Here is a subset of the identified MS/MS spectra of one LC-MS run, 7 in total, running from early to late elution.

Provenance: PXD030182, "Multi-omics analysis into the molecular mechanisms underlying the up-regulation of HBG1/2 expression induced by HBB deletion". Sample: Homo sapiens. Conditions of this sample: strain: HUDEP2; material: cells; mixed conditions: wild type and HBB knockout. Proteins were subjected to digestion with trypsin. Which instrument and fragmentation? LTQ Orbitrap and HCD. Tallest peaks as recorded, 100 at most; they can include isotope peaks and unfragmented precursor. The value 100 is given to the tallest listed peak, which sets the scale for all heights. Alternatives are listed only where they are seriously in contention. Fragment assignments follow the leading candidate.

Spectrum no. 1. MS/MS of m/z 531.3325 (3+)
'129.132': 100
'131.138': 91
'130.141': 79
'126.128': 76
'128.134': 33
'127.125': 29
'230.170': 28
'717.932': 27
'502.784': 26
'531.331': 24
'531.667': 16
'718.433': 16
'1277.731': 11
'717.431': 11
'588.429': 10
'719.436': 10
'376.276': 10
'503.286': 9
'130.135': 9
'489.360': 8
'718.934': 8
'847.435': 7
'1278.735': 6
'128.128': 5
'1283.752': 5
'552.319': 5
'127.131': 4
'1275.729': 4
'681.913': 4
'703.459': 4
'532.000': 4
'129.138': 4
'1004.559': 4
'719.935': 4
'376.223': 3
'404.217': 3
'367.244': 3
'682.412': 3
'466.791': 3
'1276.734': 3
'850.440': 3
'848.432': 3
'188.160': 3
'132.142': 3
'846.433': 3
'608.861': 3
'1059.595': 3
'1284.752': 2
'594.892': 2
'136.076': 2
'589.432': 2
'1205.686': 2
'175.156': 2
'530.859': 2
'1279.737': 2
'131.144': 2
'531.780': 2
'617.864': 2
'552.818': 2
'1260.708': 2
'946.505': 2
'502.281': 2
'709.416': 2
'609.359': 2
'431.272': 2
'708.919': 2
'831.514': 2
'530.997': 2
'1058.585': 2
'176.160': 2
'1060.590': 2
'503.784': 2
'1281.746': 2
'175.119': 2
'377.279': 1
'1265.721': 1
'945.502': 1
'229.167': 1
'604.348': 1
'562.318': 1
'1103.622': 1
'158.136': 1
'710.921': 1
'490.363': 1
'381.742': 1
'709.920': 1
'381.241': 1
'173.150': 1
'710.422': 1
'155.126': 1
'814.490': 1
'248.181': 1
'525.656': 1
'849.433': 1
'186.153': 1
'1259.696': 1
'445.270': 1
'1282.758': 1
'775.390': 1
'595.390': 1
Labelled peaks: 376.276 y1 +K[+229.1629], 489.360 y2 +L, 588.429 y3 +V, 703.459 y4 +D, 831.514 y5 +Q, 594.892 y6 2+ +K[+229.1629], 404.217 b1 +[+229.1629]-C[+71.0371], 381.241 b2 2+ +K[+229.1629], 445.270 b3 2+ +Q, 1004.559 b4 +D, 502.784 b4 2+, 1103.622 b5 +V, 552.319 b5 2+, 608.861 b6 2+ +L, 814.490 y5-NH3, 376.223 a1, 525.656 precursor-NH3 3+, 531.331 precursor 3+, 230.170 whole tag, 126.128 reporter, 127.125 reporter, 127.131 reporter, 128.128 reporter, 128.134 reporter, 129.132 reporter, 129.138 reporter, 130.135 reporter, 130.141 reporter, 131.138 reporter, 131.144 reporter, 132.142 reporter isotope, 377.279 y1 isotope, 490.363 y2 isotope, 503.286 b4 2+ isotope, 503.784 b4 2+ 2nd isotope, 531.667 precursor 3+ isotope, 532.000 precursor 3+ 2nd isotope, 552.818 b5 2+ isotope, 589.432 y3 isotope, 595.390 y6 2+ isotope, 609.359 b6 2+ isotope
Best match: [+229.1629]-C[+71.0371]K[+229.1629]QDVLK[+229.1629]
Estimated confidence: strong
Other contenders: none in contention
From protein: Protein kinase C and casein kinase substrate in neurons protein 2 (PACSIN2, Q9UNF0)
Protein positions: 197-203

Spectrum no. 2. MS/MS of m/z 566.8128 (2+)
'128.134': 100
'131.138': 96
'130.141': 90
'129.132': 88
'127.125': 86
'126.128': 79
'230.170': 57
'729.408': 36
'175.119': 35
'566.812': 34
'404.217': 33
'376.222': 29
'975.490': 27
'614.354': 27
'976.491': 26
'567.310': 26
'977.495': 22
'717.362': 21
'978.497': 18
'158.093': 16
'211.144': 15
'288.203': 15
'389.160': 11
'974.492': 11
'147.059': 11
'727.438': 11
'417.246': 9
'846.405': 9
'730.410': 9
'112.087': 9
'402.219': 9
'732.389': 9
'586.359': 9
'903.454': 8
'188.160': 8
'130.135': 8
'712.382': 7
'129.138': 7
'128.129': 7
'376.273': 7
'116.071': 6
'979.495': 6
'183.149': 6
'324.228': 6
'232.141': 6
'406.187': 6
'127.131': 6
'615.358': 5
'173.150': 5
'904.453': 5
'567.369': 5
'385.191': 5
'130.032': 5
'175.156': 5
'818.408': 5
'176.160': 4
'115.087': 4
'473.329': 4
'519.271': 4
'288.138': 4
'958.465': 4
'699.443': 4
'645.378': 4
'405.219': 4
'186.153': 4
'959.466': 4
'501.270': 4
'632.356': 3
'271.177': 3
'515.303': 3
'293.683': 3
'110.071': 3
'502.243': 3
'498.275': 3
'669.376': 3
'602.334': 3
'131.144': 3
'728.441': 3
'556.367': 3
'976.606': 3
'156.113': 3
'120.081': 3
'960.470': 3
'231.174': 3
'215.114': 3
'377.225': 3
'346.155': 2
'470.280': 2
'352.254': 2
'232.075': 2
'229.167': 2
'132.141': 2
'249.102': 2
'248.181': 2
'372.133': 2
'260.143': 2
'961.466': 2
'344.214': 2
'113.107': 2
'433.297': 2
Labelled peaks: 175.119 y1 +R, 232.141 y2 +G, 406.187 y3 +C[+71.0371], 519.271 y4 +I, 632.356 y5 +L, 729.408 y6 +P, 404.217 b1 +[+229.1629]-C[+71.0371], 501.270 b2 +P, 614.354 b3 +L, 727.438 b4 +I, 158.093 y1-NH3, 215.114 y2-NH3, 389.160 y3-NH3, 502.243 y4-NH3, 712.382 y6-NH3, 376.222 a1, 586.359 a3, 699.443 a4, 566.812 precursor 2+, 324.228 internal PLI, 498.275 internal PLIC[+71.0371], 112.087 imm(R-NH3), 230.170 whole tag, 126.128 reporter, 127.125 reporter, 127.131 reporter, 128.129 reporter, 128.134 reporter, 129.132 reporter, 129.138 reporter, 130.135 reporter, 130.141 reporter, 131.138 reporter, 131.144 reporter, 132.141 reporter isotope, 231.174 whole tag isotope, 377.225 a1 isotope, 405.219 b1 isotope, 567.310 precursor 2+ isotope, 615.358 b3 isotope, 728.441 b4 isotope, 730.410 y6 isotope
Best match: [+229.1629]-C[+71.0371]PLIC[+71.0371]GR
Estimated confidence: strong
Other contenders: none in contention
From protein: Transcriptional repressor NF-X1 (NFX1, Q12986)
Protein positions: 711-717

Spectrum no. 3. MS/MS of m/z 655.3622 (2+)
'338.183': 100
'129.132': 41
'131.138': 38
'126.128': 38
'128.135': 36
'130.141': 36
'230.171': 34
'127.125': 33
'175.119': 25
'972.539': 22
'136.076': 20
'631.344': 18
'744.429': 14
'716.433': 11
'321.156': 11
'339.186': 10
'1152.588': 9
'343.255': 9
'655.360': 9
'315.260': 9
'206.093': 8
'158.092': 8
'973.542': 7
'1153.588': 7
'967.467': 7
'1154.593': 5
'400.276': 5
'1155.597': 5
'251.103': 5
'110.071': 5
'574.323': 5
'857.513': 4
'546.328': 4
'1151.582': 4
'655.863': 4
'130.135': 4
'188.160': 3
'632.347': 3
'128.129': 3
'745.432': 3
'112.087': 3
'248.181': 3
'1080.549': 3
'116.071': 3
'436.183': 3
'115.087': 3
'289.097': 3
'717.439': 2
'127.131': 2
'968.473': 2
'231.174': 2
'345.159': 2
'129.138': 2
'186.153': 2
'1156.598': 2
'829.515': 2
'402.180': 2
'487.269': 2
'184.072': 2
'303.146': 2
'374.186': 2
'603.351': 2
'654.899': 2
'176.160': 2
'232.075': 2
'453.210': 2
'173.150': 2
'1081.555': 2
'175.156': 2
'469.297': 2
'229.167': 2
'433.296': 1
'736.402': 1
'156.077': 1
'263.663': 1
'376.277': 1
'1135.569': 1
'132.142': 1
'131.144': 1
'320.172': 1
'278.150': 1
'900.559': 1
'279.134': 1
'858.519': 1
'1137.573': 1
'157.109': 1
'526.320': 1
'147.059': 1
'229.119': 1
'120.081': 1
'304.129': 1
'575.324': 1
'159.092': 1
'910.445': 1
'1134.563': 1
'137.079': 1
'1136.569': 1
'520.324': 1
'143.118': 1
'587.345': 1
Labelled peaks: 175.119 y1 +R, 338.183 y2 +Y, 453.210 y3 +D, 736.402 y6 +GLL, 910.445 y7 +C[+71.0371], 967.467 y8 +G, 343.255 b1 +[+229.1629]-L, 400.276 b2 +G, 574.323 b3 +C[+71.0371], 631.344 b4 +G, 744.429 b5 +L, 857.513 b6 +L, 972.539 b7 +D, 157.109 y1-H2O, 158.092 y1-NH3, 320.172 y2-H2O, 321.156 y2-NH3, 436.183 y3-NH3, 315.260 a1, 546.328 a3, 603.351 a4, 716.433 a5, 829.515 a6, 655.360 precursor 2+, 229.119 internal LD, 232.075 internal GC[+71.0371], 289.097 internal GC[+71.0371]G, 345.159 internal C[+71.0371]GL, 402.180 internal GC[+71.0371]GL, 112.087 imm(R-NH3), 136.076 imm(Y), 230.171 whole tag, 126.128 reporter, 127.125 reporter, 127.131 reporter, 128.129 reporter, 128.135 reporter, 129.132 reporter, 129.138 reporter, 130.135 reporter, 130.141 reporter, 131.138 reporter, 131.144 reporter, 132.142 reporter isotope, 137.079 imm(Y) isotope, 231.174 whole tag isotope, 339.186 y2 isotope, 575.324 b3 isotope, 632.347 b4 isotope, 655.863 precursor 2+ isotope, 717.439 a5 isotope, 745.432 b5 isotope, 858.519 b6 isotope, 968.473 y8 isotope, 973.542 b7 isotope
Best match: [+229.1629]-LGC[+71.0371]GLLDYR
Estimated confidence: strong
Other contenders: none in contention
From protein: Presequence protease, mitochondrial (PITRM1, Q5JRX3)
Protein positions: 625-633

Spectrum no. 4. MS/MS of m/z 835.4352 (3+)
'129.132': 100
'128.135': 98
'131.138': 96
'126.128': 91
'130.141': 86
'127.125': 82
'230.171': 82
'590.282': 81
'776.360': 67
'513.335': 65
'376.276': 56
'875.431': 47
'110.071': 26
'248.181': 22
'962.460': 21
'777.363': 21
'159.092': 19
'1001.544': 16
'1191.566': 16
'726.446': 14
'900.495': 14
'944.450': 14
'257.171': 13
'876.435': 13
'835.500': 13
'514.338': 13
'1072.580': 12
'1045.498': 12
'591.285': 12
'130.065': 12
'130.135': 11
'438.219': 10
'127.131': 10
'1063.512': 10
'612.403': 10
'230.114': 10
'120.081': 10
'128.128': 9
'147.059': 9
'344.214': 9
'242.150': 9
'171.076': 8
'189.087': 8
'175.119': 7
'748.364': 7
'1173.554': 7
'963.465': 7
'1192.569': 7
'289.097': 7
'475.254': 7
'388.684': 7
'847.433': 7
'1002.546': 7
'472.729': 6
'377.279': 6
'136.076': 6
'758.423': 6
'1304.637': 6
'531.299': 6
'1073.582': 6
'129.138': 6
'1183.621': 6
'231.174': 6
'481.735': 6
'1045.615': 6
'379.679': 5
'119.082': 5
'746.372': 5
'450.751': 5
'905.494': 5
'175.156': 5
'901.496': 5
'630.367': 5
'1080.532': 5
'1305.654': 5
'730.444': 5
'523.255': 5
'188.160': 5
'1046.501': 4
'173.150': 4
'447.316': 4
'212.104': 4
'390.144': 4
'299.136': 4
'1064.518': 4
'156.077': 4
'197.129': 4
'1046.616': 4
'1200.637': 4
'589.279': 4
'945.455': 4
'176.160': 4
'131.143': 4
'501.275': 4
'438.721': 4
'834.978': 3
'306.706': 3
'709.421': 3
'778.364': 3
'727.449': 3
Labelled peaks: 376.276 y1 +K[+229.1629], 513.335 y2 +H, 257.171 y2 2+, 612.403 y3 +V, 306.706 y3 2+, 726.446 y4 +N, 900.495 y5 +C[+71.0371], 450.751 y5 2+, 1001.544 y6 +T, 501.275 y6 2+, 1072.580 y7 +A, 1200.637 y8 +Q, 344.214 b1 +[+229.1629]-N, 475.254 b2 +M, 590.282 b3 +D, 776.360 b4 +W, 875.431 b5 +V, 962.460 b6 +S, 1063.512 b7 +T, 1191.566 b8 +Q, 709.421 y4-NH3, 1183.621 y8-NH3, 944.450 b6-H2O, 1045.498 b7-H2O, 1173.554 b8-H2O, 748.364 a4, 847.433 a5, 171.076 internal ST-H2O, 189.087 internal ST, 212.104 internal TQ-H2O, 230.114 internal TQ, 242.150 internal QL, 289.097 internal C[+71.0371]N, 390.144 internal TC[+71.0371]N, 110.071 imm(H), 159.092 imm(W), 230.171 whole tag, 126.128 reporter, 127.125 reporter, 127.131 reporter, 128.128 reporter, 128.135 reporter, 129.132 reporter, 129.138 reporter, 130.135 reporter, 130.141 reporter, 131.138 reporter, 131.143 reporter, 231.174 whole tag isotope, 377.279 y1 isotope, 514.338 y2 isotope, 591.285 b3 isotope, 727.449 y4 isotope, 777.363 b4 isotope, 778.364 b4 2nd isotope, 876.435 b5 isotope, 901.496 y5 isotope, 945.455 b6-H2O isotope, 963.465 b6 isotope, 1002.546 y6 isotope, 1046.501 b7-H2O isotope, 1064.518 b7 isotope, 1073.582 y7 isotope, 1192.569 b8 isotope
Best match: [+229.1629]-NMDWVSTQLQATC[+71.0371]NVHK[+229.1629]
Estimated confidence: strong
Other contenders: none in contention
From protein: Acyl-CoA (8-3)-desaturase (FADS1, O60427)
Protein positions: 352-368

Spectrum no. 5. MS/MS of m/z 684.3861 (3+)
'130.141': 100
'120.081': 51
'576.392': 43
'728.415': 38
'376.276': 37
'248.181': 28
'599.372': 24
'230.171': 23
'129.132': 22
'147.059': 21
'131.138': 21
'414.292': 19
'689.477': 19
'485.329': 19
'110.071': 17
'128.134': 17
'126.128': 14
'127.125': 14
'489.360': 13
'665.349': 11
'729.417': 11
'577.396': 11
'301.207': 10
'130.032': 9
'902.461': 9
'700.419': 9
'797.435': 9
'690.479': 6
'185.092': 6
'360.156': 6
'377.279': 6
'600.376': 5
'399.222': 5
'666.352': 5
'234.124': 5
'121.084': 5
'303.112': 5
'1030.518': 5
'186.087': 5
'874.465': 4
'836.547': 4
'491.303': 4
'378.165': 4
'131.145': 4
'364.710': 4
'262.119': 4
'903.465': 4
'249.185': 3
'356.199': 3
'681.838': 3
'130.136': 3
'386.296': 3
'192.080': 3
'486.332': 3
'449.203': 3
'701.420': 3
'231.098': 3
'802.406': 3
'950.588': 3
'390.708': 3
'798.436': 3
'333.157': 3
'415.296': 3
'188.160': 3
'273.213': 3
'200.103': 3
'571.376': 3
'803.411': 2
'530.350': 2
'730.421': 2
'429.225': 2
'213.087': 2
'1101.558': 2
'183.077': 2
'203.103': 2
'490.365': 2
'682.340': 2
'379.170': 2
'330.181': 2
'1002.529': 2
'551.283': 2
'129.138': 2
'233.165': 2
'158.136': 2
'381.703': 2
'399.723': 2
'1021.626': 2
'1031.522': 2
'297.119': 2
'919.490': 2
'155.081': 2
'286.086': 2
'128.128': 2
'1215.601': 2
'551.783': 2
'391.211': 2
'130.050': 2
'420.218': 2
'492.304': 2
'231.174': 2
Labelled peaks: 376.276 y1 +K[+229.1629], 489.360 y2 +I, 576.392 y3 +S, 689.477 y4 +I, 836.547 y5 +F, 950.588 y6 +N, 1021.626 y7 +A, 301.207 b1 +[+229.1629]-A, 414.292 b2 +I, 485.329 b3 +A, 599.372 b4 +N, 728.415 b5 +E, 902.461 b6 +C[+71.0371], 1030.518 b7 +Q, 1101.558 b8 +A, 1215.601 b9 +N, 273.213 a1, 386.296 a2, 571.376 a4, 700.419 a5, 874.465 a6, 1002.529 a7, 186.087 internal AN, 200.103 internal QA, 234.124 internal NF-CO, 262.119 internal NF, 303.112 internal C[+71.0371]Q, 333.157 internal ANF, 120.081 imm(F), 230.171 whole tag, 126.128 reporter, 127.125 reporter, 128.128 reporter, 128.134 reporter, 129.132 reporter, 129.138 reporter, 130.136 reporter, 130.141 reporter, 131.138 reporter, 131.145 reporter, 121.084 imm(F) isotope, 231.174 whole tag isotope, 377.279 y1 isotope, 415.296 b2 isotope, 486.332 b3 isotope, 490.365 y2 isotope, 577.396 y3 isotope, 600.376 b4 isotope, 690.479 y4 isotope, 701.420 a5 isotope, 729.417 b5 isotope, 730.421 b5 2nd isotope, 903.465 b6 isotope, 1031.522 b7 isotope
Best match: [+229.1629]-AIANEC[+71.0371]QANFISIK[+229.1629]
Estimated confidence: strong
Other contenders: none in contention
From protein: Transitional endoplasmic reticulum ATPase (VCP, P55072)
Protein positions: 530-543

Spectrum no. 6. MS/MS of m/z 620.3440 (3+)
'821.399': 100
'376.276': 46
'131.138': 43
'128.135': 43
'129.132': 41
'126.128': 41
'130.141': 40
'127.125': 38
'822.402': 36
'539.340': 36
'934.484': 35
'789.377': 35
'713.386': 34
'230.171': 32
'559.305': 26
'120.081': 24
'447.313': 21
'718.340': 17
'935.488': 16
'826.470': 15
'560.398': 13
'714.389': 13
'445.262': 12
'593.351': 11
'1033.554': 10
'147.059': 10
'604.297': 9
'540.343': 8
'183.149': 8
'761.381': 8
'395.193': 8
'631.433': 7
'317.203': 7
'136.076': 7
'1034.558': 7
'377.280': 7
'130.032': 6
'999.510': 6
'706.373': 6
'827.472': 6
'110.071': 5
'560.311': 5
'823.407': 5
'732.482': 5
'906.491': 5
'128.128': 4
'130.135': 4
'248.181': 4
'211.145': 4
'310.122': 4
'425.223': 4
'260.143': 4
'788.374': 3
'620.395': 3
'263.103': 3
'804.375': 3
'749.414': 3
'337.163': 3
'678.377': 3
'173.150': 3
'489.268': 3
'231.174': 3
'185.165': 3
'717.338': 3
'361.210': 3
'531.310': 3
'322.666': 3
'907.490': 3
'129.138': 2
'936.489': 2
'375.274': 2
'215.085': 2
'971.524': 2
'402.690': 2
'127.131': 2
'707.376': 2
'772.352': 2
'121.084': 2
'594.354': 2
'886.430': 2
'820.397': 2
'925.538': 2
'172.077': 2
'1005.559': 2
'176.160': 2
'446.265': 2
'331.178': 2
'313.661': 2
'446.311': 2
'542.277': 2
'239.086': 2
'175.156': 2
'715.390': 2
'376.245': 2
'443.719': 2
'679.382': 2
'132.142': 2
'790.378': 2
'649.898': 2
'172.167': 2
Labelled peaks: 376.276 y1 +K[+229.1629], 539.340 y2 +Y, 713.386 y3 +C[+71.0371], 826.470 y4 +I, 925.538 y5 +V, 317.203 b1 +[+229.1629]-S, 445.262 b2 +Q, 559.305 b3 +N, 706.373 b4 +F, 821.399 b5 +D, 934.484 b6 +L, 1033.554 b7 +V, 542.277 b3-NH3, 804.375 b5-NH3, 531.310 a3, 678.377 a4, 906.491 a6, 1005.559 a7, 263.103 internal FD, 120.081 imm(F), 136.076 imm(Y), 230.171 whole tag, 126.128 reporter, 127.125 reporter, 127.131 reporter, 128.128 reporter, 128.135 reporter, 129.132 reporter, 129.138 reporter, 130.135 reporter, 130.141 reporter, 131.138 reporter, 121.084 imm(F) isotope, 132.142 reporter isotope, 231.174 whole tag isotope, 377.280 y1 isotope, 446.265 b2 isotope, 540.343 y2 isotope, 560.311 b3 isotope, 679.382 a4 isotope, 707.376 b4 isotope, 714.389 y3 isotope, 715.390 y3 2nd isotope, 822.402 b5 isotope, 823.407 b5 2nd isotope, 827.472 y4 isotope, 907.490 a6 isotope, 935.488 b6 isotope, 936.489 b6 2nd isotope, 1034.558 b7 isotope
Best match: [+229.1629]-SQNFDLVIC[+71.0371]YK[+229.1629]
Estimated confidence: strong
Other contenders: none in contention
From protein: DNA mismatch repair protein Msh6 (MSH6, P52701)
Protein positions: 418-428

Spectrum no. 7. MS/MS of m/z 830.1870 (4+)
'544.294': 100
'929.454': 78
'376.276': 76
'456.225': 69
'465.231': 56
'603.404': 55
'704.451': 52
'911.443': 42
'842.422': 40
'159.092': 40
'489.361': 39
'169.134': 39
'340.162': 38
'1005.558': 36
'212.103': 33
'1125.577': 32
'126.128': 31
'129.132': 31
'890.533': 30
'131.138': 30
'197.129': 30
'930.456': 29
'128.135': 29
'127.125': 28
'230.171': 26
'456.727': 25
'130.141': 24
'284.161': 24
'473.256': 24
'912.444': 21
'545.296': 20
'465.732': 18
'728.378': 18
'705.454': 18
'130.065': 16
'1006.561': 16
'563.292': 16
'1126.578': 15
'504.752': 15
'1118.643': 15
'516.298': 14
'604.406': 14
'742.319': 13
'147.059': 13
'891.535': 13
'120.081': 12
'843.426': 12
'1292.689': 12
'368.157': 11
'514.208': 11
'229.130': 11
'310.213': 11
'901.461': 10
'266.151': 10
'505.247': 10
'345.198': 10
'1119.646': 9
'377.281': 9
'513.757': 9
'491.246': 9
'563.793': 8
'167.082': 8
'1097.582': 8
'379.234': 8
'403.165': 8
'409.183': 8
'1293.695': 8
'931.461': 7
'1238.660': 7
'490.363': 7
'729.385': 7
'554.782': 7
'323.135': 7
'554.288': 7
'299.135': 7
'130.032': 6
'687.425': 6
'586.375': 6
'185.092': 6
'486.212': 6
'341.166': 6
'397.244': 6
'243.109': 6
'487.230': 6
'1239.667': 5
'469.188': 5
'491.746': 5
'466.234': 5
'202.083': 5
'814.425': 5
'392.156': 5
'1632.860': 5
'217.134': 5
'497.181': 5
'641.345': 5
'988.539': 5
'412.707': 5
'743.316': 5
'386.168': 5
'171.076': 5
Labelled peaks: 376.276 y1 +K[+229.1629], 489.361 y2 +L, 603.404 y3 +N, 704.451 y4 +T, 890.533 y5 +W, 1005.558 y6 +D, 1118.643 y7 +L, 1292.689 y8 +C[+71.0371], 345.198 b1 +[+229.1629]-D, 473.256 b2 +Q, 544.294 b3 +A, 641.345 b4 +P, 728.378 b5 +S, 842.422 b6 +N, 929.454 b7 +S, 1125.577 b9 +PV, 1238.660 b10 +L, 586.375 y3-NH3, 687.425 y4-NH3, 988.539 y6-NH3, 456.225 b2-NH3, 911.443 b7-H2O, 516.298 a3, 814.425 a6, 901.461 a7, 1097.582 a9, 167.082 internal PS-H2O, 169.134 internal PV-CO, 185.092 internal PS, 197.129 internal PV, 202.083 internal SN, 212.103 internal PN, 243.109 internal NQ, 266.151 internal SPV-H2O, 284.161 internal SPV, 299.135 internal PSN, 310.213 internal PVL, 340.162 internal PNQ, 386.168 internal PSNS, 397.244 internal SPVL, 403.165 internal C[+71.0371]LD, 487.230 internal FPNQ, 514.208 internal PNQC[+71.0371], 742.319 internal PNQC[+71.0371]LD, 120.081 imm(F), 159.092 imm(W), 230.171 whole tag, 126.128 reporter, 127.125 reporter, 128.135 reporter, 129.132 reporter, 130.141 reporter, 131.138 reporter, 341.166 internal PNQ isotope, 377.281 y1 isotope, 490.363 y2 isotope, 545.296 b3 isotope, 604.406 y3 isotope, 705.454 y4 isotope, 729.385 b5 isotope, 743.316 internal PNQC[+71.0371]LD isotope, 843.426 b6 isotope, 891.535 y5 isotope, 912.444 b7-H2O isotope, 930.456 b7 isotope, 931.461 b7 2nd isotope, 1006.561 y6 isotope, 1119.646 y7 isotope, 1126.578 b9 isotope, 1239.667 b10 isotope, 1293.695 y8 isotope
Best match: [+229.1629]-DQAPSNSPVLSTLFPNQC[+71.0371]LDWTNLK[+229.1629]
Estimated confidence: strong
Other contenders: none in contention
From protein: Zinc finger protein Gfi-1b (GFI1B, Q5VTD9)
Protein positions: 37-61